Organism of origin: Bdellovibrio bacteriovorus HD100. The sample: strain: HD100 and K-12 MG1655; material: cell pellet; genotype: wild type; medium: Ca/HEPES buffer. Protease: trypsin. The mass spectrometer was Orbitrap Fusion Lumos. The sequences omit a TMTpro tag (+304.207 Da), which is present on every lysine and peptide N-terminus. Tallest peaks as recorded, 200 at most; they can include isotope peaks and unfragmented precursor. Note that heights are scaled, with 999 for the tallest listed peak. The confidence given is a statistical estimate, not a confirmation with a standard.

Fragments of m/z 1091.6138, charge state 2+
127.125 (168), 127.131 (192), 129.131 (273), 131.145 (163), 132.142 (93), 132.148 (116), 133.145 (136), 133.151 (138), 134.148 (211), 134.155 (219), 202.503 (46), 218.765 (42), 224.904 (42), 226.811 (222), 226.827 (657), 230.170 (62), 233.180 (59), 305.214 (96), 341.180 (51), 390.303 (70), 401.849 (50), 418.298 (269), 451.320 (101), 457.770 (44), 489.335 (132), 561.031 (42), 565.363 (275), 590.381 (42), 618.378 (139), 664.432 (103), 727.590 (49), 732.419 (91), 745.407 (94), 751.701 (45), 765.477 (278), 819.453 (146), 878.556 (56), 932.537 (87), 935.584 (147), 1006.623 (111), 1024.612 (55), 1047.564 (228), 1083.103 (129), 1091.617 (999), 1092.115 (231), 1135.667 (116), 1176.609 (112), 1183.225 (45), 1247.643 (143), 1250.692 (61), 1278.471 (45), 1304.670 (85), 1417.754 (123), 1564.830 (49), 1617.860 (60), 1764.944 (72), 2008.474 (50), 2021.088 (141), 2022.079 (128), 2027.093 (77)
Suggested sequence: LAENSLDEAGITVNK
Est. probability: 99%
Mods: only the fixed ones
Formula: C82[13C]14H162N20[15N]4O32
Calculated monoisotopic mass: 2181.2138 Da
Mass error: -0.3 ppm
Share of listed intensity explained: 75%
Bonds covered: 14 of 14
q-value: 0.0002
Protein's organism: Bdellovibrio bacteriovorus
Measured neutral mass: 2181.213 Da
Order taken from the database: none
Explained peaks: tag reporter (127.125); tag reporter (127.131); tag reporter (129.131); tag reporter (131.145); tag reporter (132.142); tag reporter (132.148); tag reporter (133.145); tag reporter (133.151); tag reporter (134.148); tag reporter (134.155); tag ion (305.214); a1 (390.303); b1 (418.298); y1 (451.320); b2 (489.335); y2 (565.363); a3 (590.381); b3 (618.378); y3 (664.432); b4 (732.419); y4 (765.477); b5 (819.453); y5 (878.556); b6 (932.537); y6 (935.584); y7 (1006.623); b7 (1047.564); p-NH3^2 (1083.103); p^2 (1091.617); p^2 iso1 (1092.115); y8 (1135.667); b8 (1176.609); b9 (1247.643); y9 (1250.692); b10 (1304.670); b11 (1417.754); b13 (1617.860); y14 (1764.944)